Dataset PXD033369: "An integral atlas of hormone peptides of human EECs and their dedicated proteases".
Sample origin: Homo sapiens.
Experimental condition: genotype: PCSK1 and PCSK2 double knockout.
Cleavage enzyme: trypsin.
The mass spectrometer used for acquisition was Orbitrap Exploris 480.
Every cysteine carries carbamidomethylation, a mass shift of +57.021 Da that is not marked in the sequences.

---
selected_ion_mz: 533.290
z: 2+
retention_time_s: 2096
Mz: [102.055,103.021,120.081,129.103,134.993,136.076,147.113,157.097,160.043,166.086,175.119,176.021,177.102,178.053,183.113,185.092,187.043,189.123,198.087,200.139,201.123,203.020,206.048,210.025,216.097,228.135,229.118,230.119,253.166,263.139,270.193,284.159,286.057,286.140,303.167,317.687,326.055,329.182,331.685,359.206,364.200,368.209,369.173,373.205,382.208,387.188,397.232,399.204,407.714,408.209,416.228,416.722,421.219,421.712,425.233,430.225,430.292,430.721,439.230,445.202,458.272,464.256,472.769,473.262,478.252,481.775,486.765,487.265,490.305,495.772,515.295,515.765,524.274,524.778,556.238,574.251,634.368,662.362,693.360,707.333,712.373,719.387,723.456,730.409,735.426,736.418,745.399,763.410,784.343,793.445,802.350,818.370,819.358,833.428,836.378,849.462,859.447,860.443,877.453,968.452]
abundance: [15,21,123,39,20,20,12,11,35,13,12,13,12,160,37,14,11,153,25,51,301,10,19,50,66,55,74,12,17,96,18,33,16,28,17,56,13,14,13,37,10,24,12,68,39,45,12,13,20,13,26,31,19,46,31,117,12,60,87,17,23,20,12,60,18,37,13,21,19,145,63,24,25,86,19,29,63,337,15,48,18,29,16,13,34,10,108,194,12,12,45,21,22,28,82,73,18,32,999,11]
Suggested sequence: LRSTGFTNLG (confidence 99%)
Chemical formula: C46H76N14O15
Calculated mass: 1064.5615 Da
Explained intensity: 59%
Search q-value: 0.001
Source protein: Mucin-13 (MUC13, Q9H3R2)
Protein positions: 469-478
Organism: Homo sapiens
Cleavage: one end was not made by the enzyme
Residues whose order the peaks leave open: L1-R2, S3-T4
Ion assignments: b8 877.453 | b6 662.362 | b7 763.410 | y2 189.123 | b9++ 495.772 | imm(F) 120.081 | b8-H2O++ 430.225 | b7-H2O 745.399 | b8++ 439.230 | prec-NH3++ 524.778 | a8 849.462 | b7-H2O++ 373.205 | int TN 216.097 | b5 515.295 | a6 634.368 | b8-NH3++ 430.721 | int NL 228.135 | int NL-CO 200.139 | y4-NH3 387.188 | b7++ 382.208 | y3-NH3 286.140 | int TN-H2O 198.087 | b4 458.272 | b2 270.193 | b8-H2O 859.447 | y3 303.167 | b2-NH3 253.166 | int TNL 329.182 | b6++ 331.685 | b9-H2O++ 486.765